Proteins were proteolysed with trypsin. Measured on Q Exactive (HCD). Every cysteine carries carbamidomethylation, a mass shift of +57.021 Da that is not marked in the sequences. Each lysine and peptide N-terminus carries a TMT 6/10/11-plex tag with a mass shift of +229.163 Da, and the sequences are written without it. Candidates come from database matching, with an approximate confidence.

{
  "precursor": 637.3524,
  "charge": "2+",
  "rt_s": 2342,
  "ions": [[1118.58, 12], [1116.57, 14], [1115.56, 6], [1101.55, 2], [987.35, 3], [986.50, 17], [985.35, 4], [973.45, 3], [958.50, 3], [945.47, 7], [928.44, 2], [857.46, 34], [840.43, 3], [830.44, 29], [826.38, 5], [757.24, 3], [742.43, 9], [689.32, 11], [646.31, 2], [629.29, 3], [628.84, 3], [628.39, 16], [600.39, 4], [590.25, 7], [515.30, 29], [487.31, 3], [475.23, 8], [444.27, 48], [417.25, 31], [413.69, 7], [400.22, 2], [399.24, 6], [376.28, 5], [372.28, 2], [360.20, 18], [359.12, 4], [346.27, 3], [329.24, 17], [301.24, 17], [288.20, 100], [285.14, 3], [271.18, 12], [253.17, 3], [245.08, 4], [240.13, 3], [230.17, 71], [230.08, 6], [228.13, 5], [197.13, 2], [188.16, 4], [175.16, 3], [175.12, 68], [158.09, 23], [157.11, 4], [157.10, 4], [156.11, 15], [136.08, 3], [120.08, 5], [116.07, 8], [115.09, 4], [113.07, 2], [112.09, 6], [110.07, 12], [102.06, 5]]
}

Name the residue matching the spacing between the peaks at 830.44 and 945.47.
Peak-to-peak difference 115.03; matches aspartate (D), residue mass 115.03.

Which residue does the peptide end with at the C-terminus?
Arginine, R.

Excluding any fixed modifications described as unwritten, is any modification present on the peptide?
No modifications to list.

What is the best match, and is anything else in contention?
{"VDALNDEIR": "confident, 99%"}

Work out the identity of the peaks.
mz,ion
102.06,immonium E
112.09,immonium R-NH3
157.11,y1-H2O
158.09,y1-NH3
175.12,y1
228.13,int(LN)
230.08,int(ND)
230.17,tag ion
245.08,int(DE)
271.18,y2-NH3
288.20,y2
301.24,a1
329.24,b1
359.12,int(NDE)
399.24,y3-H2O
400.22,y3-NH3
417.25,y3
444.27,b2
487.31,a3
515.30,b3
600.39,a4
628.39,b4
628.84,precursor-NH3++
629.29,y5-NH3
646.31,y5
742.43,b5
830.44,y7
840.43,b6-NH3
857.46,b6
928.44,y8-NH3
945.47,y8
958.50,a7
986.50,b7